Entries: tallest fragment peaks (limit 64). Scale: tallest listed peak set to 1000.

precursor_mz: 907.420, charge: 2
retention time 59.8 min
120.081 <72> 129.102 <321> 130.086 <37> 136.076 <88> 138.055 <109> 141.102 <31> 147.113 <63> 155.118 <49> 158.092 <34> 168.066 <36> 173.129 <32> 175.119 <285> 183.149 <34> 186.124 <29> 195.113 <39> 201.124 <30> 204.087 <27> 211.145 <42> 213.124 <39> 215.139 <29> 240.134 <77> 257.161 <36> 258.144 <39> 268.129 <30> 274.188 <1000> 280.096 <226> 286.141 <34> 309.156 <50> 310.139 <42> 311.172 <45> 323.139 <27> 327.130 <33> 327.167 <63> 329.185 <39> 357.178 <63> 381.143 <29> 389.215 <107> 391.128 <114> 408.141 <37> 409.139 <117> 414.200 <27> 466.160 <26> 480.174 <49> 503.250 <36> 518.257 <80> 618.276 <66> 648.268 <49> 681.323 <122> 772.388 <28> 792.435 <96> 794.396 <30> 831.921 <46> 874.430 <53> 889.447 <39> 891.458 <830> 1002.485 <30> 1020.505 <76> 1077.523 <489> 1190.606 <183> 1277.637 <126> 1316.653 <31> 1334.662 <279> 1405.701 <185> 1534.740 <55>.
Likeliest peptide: C[Trioxidation]KEAGSLGEPLYEDVR
Match confidence: probable
Next best: -
Monoisotopic mass: 1812.8200 Da
Cleavages seen: 14 of 15
Organism: Treponema denticola
Residues the ladder does not order: P10-L11
Ion assignments: 274.188 = y2, 891.458 = y7, 1077.523 = y9, 175.119 = y1, 1334.662 = y12, 280.096 = b2, 1405.701 = y13, 1190.606 = y10, 1277.637 = y11, 681.323 = y5, 409.139 = b3, 391.128 = b3-H2O, 389.215 = y3, 136.076 = imm. Y, 518.257 = y4, 240.134 = int(KE-H2O), 1020.505 = y8, 618.276 = int(PLYED), 1534.740 = y14, 874.430 = y7-NH3, 480.174 = b4, 831.921 = y15++, 311.172 = int(KEA-H2O), 211.145 = int(PL), 258.144 = int(KE), 329.185 = int(KEA), 408.141 = int(YED), 503.250 = int(EPLY), 257.161 = y2-NH3, 158.092 = y1-NH3, 183.149 = int(PL-CO), 173.129 = int(SL-CO), 1316.653 = y12-H2O, 201.124 = int(SL), 1002.485 = y8-H2O, 381.143 = a3

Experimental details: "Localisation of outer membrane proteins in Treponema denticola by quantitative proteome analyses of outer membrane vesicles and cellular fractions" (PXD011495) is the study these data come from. The sample was obtained from Treponema denticola ATCC 35405. Recorded for this sample: strain: ATCC 35405. Protease: trypsin. Run on Q Exactive, fragmented with HCD.